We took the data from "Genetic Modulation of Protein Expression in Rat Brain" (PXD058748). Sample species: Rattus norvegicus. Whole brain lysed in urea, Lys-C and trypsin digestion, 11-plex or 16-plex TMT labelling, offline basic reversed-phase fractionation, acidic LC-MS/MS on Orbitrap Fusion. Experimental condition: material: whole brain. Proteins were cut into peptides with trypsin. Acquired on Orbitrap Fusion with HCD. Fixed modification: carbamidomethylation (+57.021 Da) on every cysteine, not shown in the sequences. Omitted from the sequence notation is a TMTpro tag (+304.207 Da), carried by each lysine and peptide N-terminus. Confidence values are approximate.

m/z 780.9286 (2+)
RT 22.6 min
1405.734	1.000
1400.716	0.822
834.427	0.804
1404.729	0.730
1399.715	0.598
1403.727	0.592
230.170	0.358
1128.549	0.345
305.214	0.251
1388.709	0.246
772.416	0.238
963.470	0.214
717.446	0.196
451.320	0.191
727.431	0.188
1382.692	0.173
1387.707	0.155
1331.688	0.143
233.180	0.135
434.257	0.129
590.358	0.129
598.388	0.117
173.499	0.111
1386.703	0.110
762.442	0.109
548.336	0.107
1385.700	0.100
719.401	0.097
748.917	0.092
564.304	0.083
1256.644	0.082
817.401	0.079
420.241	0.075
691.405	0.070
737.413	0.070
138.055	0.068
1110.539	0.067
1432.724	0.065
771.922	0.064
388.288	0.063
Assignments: 305.21 = tag ion, 434.26 = b1, 451.32 = y1, 564.30 = y6²⁺, 590.36 = b2, 598.39 = y2, 691.41 = a3, 719.40 = b3, 727.43 = y3, 771.92 = parent-H2O²⁺, 772.42 = parent-NH3²⁺, 817.40 = b4-NH3, 834.43 = b4, 963.47 = b5, 1110.54 = b6
Leading candidate: EREDEFK
Estimated confidence: very high, 98%
Lower-ranked matches: none close
Formula: C56[13C]14H111N13[15N]4O22; Theoretical neutral mass: 1559.8441 Da; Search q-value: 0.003; Observed mass: 1559.843 Da; Stretches of unproven order: none